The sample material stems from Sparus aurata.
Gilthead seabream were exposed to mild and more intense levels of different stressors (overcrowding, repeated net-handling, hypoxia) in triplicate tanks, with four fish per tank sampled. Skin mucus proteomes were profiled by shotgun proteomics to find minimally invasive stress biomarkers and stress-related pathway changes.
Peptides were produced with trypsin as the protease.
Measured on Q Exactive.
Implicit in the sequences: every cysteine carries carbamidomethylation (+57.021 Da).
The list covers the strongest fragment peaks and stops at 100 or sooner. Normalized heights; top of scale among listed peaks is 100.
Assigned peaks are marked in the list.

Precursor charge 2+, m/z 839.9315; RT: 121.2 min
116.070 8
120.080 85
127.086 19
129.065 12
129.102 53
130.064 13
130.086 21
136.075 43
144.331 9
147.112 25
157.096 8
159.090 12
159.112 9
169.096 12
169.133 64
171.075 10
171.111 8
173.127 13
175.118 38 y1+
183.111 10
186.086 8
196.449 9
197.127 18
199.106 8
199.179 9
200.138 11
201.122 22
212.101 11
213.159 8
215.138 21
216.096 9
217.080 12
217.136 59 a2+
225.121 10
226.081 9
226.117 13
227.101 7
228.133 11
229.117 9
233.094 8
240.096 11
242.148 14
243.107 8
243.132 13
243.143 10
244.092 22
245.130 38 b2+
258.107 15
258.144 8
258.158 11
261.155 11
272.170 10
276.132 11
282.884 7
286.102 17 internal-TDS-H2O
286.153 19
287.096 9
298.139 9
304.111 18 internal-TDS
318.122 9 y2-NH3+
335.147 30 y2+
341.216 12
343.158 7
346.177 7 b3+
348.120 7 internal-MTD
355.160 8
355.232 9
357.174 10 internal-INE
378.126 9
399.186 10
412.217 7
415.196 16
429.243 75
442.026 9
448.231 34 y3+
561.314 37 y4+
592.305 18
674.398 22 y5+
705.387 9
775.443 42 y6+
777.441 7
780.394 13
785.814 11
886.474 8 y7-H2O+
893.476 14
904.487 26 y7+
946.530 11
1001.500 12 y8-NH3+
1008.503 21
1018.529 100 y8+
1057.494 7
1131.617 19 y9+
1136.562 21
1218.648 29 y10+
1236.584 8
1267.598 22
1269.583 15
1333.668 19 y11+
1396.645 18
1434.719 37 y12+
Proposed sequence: LMTDSINETILLCR 99%
PTMs: only the fixed ones
Formula: C70H123N19O24S2
Monoisotopic mass: 1677.8430 Da
Precursor mass error: +3.3 ppm
Matched intensity: 34%
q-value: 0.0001
Observed mass: 1677.848 Da
Order taken from the database: L1-M2